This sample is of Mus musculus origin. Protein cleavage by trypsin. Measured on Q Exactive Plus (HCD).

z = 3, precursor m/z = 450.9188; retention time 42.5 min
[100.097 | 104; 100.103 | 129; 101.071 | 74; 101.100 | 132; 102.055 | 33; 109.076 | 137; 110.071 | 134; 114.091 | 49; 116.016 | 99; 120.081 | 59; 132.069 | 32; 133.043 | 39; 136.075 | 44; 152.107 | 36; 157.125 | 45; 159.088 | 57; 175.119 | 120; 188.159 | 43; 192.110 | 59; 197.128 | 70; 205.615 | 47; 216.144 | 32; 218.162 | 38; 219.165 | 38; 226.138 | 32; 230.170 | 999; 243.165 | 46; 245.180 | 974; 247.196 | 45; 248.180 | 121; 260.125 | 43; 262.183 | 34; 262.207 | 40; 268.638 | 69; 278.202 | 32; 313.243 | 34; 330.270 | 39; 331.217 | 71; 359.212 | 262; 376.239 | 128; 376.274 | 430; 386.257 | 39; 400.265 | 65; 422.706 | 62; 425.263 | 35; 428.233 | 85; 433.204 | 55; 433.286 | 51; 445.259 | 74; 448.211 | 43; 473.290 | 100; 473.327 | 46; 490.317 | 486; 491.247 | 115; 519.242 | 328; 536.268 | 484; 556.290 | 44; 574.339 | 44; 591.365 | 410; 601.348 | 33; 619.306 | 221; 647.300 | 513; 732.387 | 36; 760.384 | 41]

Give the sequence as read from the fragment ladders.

Precursor at m/z 450.9188 and 3+, hence neutral mass 1349.735 Da.

Starting from water plus a proton (19.018), the y series reads from the C-terminus:
y1 376.274: +357.256 = K(+229.16)
y2 490.317: +114.043 = N
y3 591.365: +101.048 = T
How far from the last y ion to MH+? 759.38 = unidentified residues

We read the b series from the N-terminus, starting from a proton (1.007):
b1 359.212: +358.205 = E with the terminal +229.16
b2 519.242: +160.030 = C(+57.02)
b3 647.300: +128.058 = Q
b4 760.384: +113.084 = L/I
From: last b ion; to: whole peptide (MH+ - H2O); difference: 572.35 = unidentified residues

The peptide comes out as (+229.16)-EC(+57.02)QLTNK(+229.16), calculated mass 1349.738 Da. Note that the steps do not separate L from I.

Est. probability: 0.99
Fragment assignments: 230.170 (intact tag), 647.300 (b3), 490.317 (y2), 376.274 (y1), 591.365 (y3), 519.242 (b2), 359.212 (b1), 619.306 (a3), 491.247 (a2), 473.290 (y2-NH3), 101.071 (imm(Q)), 331.217 (a1), 574.339 (y3-NH3), 760.384 (b4), 133.043 (imm(C(cam))), 732.387 (a4), 102.055 (imm(E))